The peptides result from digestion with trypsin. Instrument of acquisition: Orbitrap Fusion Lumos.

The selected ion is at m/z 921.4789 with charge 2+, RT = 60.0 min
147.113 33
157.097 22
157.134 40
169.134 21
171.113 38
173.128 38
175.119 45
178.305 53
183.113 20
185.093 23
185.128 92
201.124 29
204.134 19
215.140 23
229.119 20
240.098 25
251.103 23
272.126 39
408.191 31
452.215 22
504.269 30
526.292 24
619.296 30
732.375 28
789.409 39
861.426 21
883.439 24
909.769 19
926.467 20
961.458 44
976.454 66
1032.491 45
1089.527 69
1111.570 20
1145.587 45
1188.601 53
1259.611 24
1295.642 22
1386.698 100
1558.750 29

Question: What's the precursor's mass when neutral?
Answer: Neutral mass: 1840.943 Da; formula: (m/z − 1.00728) × 2.

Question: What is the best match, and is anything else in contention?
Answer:
#1 LAVGDPTVLDELDLDEK	confident, 99%

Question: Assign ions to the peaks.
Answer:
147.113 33 y1
157.097 22 internal-VG
157.134 40 a2
169.134 21 ?
171.113 38 internal-AV
173.128 38 internal-TV-CO
175.119 45 ?
178.305 53 ?
183.113 20 internal-TV-H2O
185.093 23 ?
185.128 92 b2
201.124 29 internal-TV
204.134 19 ?
215.140 23 ?
229.119 20 internal-LD
240.098 25 ?
251.103 23 ?
272.126 39 internal-VGD
408.191 31 ?
452.215 22 ?
504.269 30 y4
526.292 24 internal-PTVLD
619.296 30 y5
732.375 28 y6
789.409 39 ?
861.426 21 y7
883.439 24 ?
909.769 19 ?
926.467 20 ?
961.458 44 ?
976.454 66 y8
1032.491 45 ?
1089.527 69 y9
1111.570 20 ?
1145.587 45 ?
1188.601 53 y10
1259.611 24 ?
1295.642 22 ?
1386.698 100 y12
1558.750 29 y14